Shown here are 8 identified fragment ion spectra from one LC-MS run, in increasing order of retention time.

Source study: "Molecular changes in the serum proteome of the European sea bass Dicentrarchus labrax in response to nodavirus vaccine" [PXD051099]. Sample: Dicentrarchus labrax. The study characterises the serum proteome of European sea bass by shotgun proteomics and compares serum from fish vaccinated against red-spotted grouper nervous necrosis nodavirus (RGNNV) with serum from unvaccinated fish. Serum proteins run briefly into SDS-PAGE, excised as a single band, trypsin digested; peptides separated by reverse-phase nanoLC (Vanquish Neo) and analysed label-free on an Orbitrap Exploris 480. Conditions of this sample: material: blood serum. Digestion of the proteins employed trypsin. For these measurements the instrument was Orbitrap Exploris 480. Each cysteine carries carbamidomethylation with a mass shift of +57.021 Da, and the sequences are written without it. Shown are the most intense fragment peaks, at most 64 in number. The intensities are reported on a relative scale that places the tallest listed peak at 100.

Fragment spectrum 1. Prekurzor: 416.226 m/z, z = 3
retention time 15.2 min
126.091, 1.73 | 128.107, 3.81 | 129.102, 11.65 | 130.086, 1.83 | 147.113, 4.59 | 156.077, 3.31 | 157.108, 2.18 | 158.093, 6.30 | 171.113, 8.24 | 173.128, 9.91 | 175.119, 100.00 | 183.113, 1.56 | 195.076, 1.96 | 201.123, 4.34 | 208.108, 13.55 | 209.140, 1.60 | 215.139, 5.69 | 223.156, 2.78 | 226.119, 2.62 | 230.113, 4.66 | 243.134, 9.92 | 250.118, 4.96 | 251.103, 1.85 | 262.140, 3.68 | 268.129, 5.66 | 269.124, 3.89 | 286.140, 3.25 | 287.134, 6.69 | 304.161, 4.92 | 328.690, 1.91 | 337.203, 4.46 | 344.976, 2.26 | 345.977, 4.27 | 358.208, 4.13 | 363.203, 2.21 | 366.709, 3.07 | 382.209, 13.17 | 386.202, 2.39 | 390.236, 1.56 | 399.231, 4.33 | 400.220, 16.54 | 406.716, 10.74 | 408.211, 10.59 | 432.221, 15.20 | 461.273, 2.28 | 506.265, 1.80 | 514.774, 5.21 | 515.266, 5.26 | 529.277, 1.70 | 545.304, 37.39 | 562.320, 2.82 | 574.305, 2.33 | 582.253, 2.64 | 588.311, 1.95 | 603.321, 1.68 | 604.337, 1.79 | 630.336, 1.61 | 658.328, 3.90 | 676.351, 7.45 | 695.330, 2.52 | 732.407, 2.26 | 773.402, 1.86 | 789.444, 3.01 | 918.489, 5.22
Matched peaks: 147.113 [y1] | 262.140 [y2] | 390.236 [y3] | 461.273 [y4] | 562.320 [y5] | 789.444 [y7] | 918.489 [y8] | 574.305 [y10 2+] | 201.123 [b2] | 129.102 [y1-H2O] | 130.086 [y1-NH3] | 514.774 [y9-H2O 2+] | 515.266 [y9-NH3 2+] | 183.113 [b2-H2O] | 173.128 [a2]
Peptide call: VTQELNTAKDK
Chance of being right: 90%
Mods: none; Calculated mass: 1245.6565 Da; Intensity explained: 15%; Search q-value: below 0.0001; Order not shown by the fragments: L5-N6

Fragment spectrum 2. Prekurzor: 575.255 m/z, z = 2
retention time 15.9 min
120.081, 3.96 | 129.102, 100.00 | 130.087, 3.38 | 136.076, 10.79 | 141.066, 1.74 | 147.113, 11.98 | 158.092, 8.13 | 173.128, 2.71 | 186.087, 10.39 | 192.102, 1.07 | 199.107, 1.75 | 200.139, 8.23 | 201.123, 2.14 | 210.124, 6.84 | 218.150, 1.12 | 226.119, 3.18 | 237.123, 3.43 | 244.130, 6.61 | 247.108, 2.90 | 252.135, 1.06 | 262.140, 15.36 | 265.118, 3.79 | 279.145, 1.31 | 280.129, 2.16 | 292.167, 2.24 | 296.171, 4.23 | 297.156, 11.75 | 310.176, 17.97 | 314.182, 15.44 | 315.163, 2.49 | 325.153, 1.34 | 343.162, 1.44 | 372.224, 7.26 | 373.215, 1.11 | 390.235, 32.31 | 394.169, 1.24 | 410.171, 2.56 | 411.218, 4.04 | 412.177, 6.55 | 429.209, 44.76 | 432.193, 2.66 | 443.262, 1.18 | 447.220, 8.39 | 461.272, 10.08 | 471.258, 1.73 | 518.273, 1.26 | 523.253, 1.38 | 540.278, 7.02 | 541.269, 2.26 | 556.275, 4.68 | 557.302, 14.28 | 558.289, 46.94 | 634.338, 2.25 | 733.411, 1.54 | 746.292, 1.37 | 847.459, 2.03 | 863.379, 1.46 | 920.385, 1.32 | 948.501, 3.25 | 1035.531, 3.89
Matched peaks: 147.113 [y1] | 863.379 [y7] | 432.193 [y7 2+] | 920.385 [y8] | 129.102 [y1-H2O] | 130.087 [y1-NH3] | 141.066 [b2-H2O]
Peptide call: GTAGPCCTPTK
Chance of being right: 90%
Mods: only the fixed ones; Calculated mass: 1148.4954 Da; Intensity explained: 25%; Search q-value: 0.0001; Order not shown by the fragments: G1-A3, P5-T10

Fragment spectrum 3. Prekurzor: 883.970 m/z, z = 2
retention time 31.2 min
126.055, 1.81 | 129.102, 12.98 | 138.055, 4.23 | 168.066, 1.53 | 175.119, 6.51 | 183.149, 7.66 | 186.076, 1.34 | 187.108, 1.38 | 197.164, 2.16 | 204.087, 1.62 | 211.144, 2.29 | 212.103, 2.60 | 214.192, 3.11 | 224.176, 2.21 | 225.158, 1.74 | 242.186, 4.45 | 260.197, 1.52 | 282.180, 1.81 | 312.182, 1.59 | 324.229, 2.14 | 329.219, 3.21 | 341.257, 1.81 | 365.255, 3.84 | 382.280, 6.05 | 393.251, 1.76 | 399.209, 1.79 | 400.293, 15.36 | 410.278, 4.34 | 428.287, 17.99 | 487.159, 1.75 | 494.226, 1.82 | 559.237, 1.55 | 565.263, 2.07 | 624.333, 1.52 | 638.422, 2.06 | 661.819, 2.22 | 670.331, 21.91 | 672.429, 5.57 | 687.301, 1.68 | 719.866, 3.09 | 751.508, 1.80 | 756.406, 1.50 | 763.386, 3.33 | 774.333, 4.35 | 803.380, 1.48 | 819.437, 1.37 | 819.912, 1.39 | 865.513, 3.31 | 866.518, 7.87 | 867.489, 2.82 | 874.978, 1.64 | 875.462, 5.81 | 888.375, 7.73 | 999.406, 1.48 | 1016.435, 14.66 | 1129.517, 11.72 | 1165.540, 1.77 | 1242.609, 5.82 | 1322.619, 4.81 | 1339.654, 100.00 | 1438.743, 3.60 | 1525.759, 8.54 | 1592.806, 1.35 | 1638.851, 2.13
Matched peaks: 175.119 [y1] | 312.182 [y2] | 399.209 [y3] | 559.237 [y4] | 687.301 [y5] | 774.333 [y6] | 888.375 [y7] | 1016.435 [y8] | 1129.517 [y9] | 565.263 [y9 2+] | 1242.609 [y10] | 1339.654 [y11] | 670.331 [y11 2+] | 719.866 [y12 2+] | 1525.759 [y13] | 763.386 [y13 2+] | 1638.851 [y14] | 242.186 [b2] | 329.219 [b3] | 428.287 [b4] | 638.422 [b6] | 751.508 [b7] | 1592.806 [b14] | 999.406 [y8-NH3] | 1322.619 [y11-NH3] | 661.819 [y11-NH3 2+] | 224.176 [b2-H2O] | 225.158 [b2-NH3] | 410.278 [b4-H2O] | 214.192 [a2] | 400.293 [a4] | 875.462 [p-NH3 2+] | 183.149 [int(PI-CO)] | 187.108 [int(SV)] | 211.144 [int(PI)] | 324.229 [int(PII)]
Peptide call: KLSVPIIQNSQCSHR
Chance of being right: 99%
Mods: only the fixed ones; Calculated mass: 1765.9257 Da; Intensity explained: 77%; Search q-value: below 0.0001; Order not shown by the fragments: none

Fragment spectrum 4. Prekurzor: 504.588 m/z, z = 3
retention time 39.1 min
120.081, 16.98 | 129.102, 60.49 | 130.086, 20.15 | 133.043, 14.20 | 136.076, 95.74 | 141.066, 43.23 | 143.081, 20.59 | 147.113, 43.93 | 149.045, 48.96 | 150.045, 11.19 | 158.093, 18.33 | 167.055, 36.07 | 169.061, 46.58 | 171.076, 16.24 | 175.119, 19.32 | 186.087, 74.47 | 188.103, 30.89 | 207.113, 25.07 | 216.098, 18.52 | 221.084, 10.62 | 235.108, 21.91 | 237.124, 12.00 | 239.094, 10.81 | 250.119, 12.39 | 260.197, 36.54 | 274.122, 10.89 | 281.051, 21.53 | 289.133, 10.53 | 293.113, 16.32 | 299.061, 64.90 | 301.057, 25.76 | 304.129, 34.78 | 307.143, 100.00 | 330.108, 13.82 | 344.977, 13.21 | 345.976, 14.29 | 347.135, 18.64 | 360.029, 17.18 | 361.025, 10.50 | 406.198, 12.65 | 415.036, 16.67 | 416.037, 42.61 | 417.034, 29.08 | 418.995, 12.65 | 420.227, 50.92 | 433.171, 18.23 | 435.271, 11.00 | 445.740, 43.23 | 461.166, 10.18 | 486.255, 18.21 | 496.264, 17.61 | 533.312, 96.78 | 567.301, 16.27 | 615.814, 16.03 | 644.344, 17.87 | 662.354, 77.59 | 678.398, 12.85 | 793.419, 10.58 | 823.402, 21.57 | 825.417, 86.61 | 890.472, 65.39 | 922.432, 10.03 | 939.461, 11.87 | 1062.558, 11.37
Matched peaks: 175.119 [y1] | 435.271 [y3] | 678.398 [y5] | 793.419 [y6] | 890.472 [y7] | 445.740 [y7 2+] | 496.264 [y8 2+] | 1062.558 [y9] | 567.301 [y10 2+] | 216.098 [b2] | 158.093 [y1-NH3] | 433.171 [b4-NH3] | 188.103 [a2] | 120.081 [imm. F] | 136.076 [imm. Y]
Peptide call: NTYAATPDDKIFR
Chance of being right: 99%
Mods: none; Calculated mass: 1510.7416 Da; Intensity explained: 22%; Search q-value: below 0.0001; Order not shown by the fragments: N1-T2, D9-K10, I11-F12

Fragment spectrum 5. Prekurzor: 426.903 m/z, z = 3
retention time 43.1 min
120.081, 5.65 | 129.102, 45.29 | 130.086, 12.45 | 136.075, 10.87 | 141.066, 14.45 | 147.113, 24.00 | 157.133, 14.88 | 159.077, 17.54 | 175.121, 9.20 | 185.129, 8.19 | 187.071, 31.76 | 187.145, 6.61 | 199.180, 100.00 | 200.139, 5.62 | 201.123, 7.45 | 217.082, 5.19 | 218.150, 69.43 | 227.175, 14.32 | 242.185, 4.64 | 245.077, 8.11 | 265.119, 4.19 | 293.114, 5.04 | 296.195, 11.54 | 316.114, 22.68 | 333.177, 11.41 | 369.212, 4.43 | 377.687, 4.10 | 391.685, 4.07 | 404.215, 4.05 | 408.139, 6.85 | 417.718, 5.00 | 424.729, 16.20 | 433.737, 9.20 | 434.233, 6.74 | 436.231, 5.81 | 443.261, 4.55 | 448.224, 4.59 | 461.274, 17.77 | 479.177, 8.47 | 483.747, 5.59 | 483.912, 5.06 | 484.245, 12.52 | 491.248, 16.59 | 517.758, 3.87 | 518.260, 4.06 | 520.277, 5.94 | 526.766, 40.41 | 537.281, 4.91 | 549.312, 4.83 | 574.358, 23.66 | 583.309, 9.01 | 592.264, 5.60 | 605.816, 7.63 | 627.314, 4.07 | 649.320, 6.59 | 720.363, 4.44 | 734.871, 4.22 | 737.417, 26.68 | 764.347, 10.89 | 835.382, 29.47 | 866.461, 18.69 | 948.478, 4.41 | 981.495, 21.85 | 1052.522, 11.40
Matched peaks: 147.113 [y1] | 218.150 [y2] | 333.177 [y3] | 461.274 [y4] | 574.358 [y5] | 737.417 [y6] | 369.212 [y6 2+] | 866.461 [y7] | 433.737 [y7 2+] | 981.495 [y8] | 491.248 [y8 2+] | 1052.522 [y9] | 526.766 [y9 2+] | 583.309 [y10 2+] | 227.175 [b2] | 129.102 [y1-H2O] | 130.086 [y1-NH3] | 200.139 [y2-H2O] | 201.123 [y2-NH3] | 443.261 [y4-H2O] | 424.729 [y7-H2O 2+] | 517.758 [y9-H2O 2+] | 199.180 [a2] | 157.133 [int(IA-CO)] | 159.077 [int(AD-CO)] | 185.129 [int(IA)] | 187.071 [int(AD)] | 217.082 [int(DE-CO)] | 242.185 [int(LK)] | 245.077 [int(DE)] | 265.119 [int(EY-CO)] | 293.114 [int(EY)] | 316.114 [int(ADE)] | 408.139 [int(DEY)] | 479.177 [int(ADEY)] | 520.277 [int(YLKD)] | 136.075 [imm. Y] | 518.260 [y9-H2O 2+ 13C]
Peptide call: LIADEYLKDAK
Chance of being right: 99%
Mods: none; Calculated mass: 1277.6867 Da; Intensity explained: 78%; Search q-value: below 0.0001; Order not shown by the fragments: none

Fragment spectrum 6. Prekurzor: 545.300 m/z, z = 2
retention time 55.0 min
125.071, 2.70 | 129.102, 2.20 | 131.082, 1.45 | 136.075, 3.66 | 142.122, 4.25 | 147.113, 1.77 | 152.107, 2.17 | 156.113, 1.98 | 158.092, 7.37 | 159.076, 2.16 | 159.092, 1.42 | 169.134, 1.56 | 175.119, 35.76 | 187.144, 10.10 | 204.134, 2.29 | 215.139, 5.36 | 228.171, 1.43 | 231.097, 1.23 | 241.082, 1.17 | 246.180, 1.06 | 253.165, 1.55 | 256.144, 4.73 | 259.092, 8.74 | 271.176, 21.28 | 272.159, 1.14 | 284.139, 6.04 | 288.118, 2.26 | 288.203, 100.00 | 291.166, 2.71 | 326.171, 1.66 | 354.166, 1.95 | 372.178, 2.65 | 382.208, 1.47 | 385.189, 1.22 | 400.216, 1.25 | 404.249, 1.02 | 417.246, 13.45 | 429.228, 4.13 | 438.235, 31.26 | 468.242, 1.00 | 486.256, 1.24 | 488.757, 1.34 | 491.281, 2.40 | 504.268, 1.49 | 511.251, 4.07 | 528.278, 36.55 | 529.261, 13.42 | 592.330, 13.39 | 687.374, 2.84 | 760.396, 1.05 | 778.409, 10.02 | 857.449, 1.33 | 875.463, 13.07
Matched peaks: 147.113 [y1] | 204.134 [y2] | 291.166 [y3] | 404.249 [y4] | 491.281 [y5] | 592.330 [y6] | 778.409 [y7] | 875.463 [y8] | 438.235 [y8 2+] | 488.757 [y9 2+] | 215.139 [b2] | 129.102 [y1-H2O] | 760.396 [y7-H2O] | 857.449 [y8-H2O] | 429.228 [y8-H2O 2+] | 187.144 [a2] | 385.189 [int(TPW)] | 159.092 [imm. W]
Peptide call: LTPWTSLSGK
Chance of being right: 99%
Mods: none; Calculated mass: 1088.5866 Da; Intensity explained: 26%; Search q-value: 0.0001; Order not shown by the fragments: none

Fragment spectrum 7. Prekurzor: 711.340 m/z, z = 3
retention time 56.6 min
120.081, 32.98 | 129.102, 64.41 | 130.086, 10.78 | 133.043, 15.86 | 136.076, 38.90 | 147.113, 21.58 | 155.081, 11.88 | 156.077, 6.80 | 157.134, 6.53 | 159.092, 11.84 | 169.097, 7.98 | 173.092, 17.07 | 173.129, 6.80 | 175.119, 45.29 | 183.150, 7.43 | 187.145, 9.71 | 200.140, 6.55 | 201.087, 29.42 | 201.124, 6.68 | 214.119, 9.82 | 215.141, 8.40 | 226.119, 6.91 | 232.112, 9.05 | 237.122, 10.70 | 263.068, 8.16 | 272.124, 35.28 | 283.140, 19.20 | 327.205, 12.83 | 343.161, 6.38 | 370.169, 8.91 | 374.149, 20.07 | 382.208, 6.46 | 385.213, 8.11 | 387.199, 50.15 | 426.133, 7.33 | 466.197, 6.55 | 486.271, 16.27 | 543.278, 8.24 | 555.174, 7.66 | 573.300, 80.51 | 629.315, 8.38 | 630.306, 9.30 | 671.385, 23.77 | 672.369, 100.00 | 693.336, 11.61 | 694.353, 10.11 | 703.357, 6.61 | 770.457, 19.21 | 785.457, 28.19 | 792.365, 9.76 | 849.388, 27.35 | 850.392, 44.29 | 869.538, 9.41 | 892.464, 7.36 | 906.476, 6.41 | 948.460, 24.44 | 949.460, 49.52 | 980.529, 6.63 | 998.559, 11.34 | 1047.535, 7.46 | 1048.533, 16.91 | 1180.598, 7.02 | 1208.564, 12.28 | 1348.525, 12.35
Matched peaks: 175.119 [y1] | 387.199 [y3] | 486.271 [y4] | 573.300 [y5] | 672.369 [y6] | 785.457 [y7] | 201.087 [b2] | 272.124 [b3] | 385.213 [b4] | 543.278 [b6] | 370.169 [y3-NH3] | 173.092 [a2] | 133.043 [imm. C(cam)]
Peptide call: AEALASQASCDNEIVSVPDR
Chance of being right: 90%
Mods: only the fixed ones; Calculated mass: 2130.9852 Da; Intensity explained: 38%; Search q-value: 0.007; Order not shown by the fragments: A1-E2, A5-S6, Q7-E13, P18-D19
Apparently also in the isolation window: VNCVVGYSGFYR, 2+, precursor 710.84. Ions: 214.119 [b2] | 374.149 [b3] | 792.365 [y6] | 849.388 [y7] | 948.460 [y8] | 1047.535 [y9]

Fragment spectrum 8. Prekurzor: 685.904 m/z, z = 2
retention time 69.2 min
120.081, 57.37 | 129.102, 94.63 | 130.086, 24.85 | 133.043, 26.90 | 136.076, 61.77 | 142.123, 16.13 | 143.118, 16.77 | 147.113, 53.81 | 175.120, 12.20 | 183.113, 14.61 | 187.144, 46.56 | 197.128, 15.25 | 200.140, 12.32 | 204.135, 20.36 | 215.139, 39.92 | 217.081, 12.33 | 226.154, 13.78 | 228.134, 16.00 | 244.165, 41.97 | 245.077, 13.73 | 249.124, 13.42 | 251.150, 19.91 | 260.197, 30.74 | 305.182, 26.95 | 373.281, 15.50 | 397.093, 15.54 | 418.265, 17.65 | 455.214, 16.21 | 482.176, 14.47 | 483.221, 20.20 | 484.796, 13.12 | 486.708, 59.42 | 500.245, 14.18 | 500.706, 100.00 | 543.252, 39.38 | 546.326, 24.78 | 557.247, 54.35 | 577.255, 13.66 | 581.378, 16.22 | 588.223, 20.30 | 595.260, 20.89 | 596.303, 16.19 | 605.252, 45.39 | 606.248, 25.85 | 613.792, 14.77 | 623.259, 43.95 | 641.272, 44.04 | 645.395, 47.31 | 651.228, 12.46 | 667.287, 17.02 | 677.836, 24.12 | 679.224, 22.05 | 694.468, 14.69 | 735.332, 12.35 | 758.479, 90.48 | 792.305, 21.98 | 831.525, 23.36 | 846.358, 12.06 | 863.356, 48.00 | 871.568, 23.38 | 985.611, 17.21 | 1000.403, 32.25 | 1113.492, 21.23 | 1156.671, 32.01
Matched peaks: 147.113 [y1] | 204.135 [y2] | 305.182 [y3] | 418.265 [y4] | 546.326 [y5] | 645.395 [y6] | 758.479 [y7] | 871.568 [y8] | 985.611 [y9] | 1156.671 [y11] | 215.139 [b2] | 500.245 [b5] | 129.102 [y1-H2O] | 130.086 [y1-NH3] | 484.796 [y9-NH3 2+] | 197.128 [b2-H2O] | 483.221 [b5-NH3] | 596.303 [b6-NH3] | 187.144 [a2] | 244.165 [a3]
Peptide call: LTGNNIIVQLTGK
Chance of being right: 99%
Mods: none; Calculated mass: 1369.7929 Da; Intensity explained: 37%; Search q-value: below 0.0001; Order not shown by the fragments: L1-T2, G3-N4